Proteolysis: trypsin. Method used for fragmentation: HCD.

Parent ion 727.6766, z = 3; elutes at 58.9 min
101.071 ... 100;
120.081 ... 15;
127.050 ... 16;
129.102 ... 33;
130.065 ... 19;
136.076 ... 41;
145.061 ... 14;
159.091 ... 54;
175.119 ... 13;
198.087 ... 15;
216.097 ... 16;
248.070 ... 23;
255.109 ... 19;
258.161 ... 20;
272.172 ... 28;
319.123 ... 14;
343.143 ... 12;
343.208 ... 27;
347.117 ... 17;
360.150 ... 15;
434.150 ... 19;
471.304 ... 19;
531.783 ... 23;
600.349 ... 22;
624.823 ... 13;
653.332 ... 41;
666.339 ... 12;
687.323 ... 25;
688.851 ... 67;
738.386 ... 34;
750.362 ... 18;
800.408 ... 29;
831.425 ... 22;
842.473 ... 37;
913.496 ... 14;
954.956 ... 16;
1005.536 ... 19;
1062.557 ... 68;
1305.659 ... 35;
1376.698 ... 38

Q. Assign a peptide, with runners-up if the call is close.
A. GSQSC(+57.02)WVAGWGYIEEKAPR
Posterior probability: 99%
Not ruled out: none close

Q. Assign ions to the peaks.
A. immonium Q 101.07; b(2)-H2O 127.05; immonium Y 136.08; b(2) 145.06; immonium W 159.09; y(1) 175.12; internal SQ-H2O 198.09; internal SQ 216.10; internal SC(+57.02) 248.07; b(3)-H2O 255.11; y(2) 272.17; internal C(+57.02)W-CO 319.12; y(3) 343.21; internal C(+57.02)W 347.12; b(4) 360.15; internal SC(+57.02)W 434.15; y(4) 471.30; y(9)²⁺ 531.78; y(5) 600.35; y(10)²⁺ 624.82; y(11)²⁺ 653.33; y(12)²⁺ 688.85; y(13)²⁺ 738.39; y(14)²⁺ 831.43; y(7) 842.47; y(16)²⁺ 954.96; y(8) 1005.54; y(9) 1062.56; y(11) 1305.66; y(12) 1376.70
Probable second peptide in the scan: RMEAQALLQDYISTQSAKE, 3+, precursor 728.03. Ions: b(6) 687.32; y(7) 750.36; b(7) 800.41; b(8) 913.50